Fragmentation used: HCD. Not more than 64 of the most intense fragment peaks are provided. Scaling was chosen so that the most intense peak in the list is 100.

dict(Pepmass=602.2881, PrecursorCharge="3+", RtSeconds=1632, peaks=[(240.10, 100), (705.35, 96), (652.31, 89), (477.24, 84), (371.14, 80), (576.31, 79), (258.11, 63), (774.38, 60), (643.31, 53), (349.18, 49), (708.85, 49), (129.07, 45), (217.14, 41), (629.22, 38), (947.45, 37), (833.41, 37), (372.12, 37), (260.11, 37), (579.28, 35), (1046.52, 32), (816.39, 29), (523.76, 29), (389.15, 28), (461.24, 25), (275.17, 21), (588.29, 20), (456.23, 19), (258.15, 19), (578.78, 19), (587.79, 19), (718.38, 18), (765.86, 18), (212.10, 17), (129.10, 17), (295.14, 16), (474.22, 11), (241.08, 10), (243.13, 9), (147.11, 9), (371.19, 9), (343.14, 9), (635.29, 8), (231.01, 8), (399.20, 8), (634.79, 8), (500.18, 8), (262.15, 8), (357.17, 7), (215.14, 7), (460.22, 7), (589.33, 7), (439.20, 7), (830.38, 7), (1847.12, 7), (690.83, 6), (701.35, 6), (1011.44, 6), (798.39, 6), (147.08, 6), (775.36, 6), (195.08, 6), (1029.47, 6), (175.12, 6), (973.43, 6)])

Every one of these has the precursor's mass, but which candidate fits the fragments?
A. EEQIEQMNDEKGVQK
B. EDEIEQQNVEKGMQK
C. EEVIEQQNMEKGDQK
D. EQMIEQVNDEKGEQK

Best fit: D

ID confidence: 0.99
Fragment matches:
y1 +K	147.11
y2 +Q	275.17
y4 +GE	461.24
y5 +K	589.33
y6 +E	718.38
y7 +D	833.41
y8 +N	947.45
y8++	474.22
y9 +V	1046.52
y9++	523.76
y10++ +Q	587.79
y11++ +E	652.31
y12++ +I	708.85
y13++ +M	774.38
b2 +EQ	258.11
b3 +M	389.15
y1-H2O	129.10
y2-NH3	258.15
y6-NH3	701.35
y10-H2O++	578.78
y10-NH3++	579.28
y11-H2O++	643.31
y13-NH3++	765.86
b2-H2O	240.10
b2-NH3	241.08
b3-H2O	371.14
b3-NH3	372.12
int IE-CO	215.14
int IE	243.13
int QM	260.11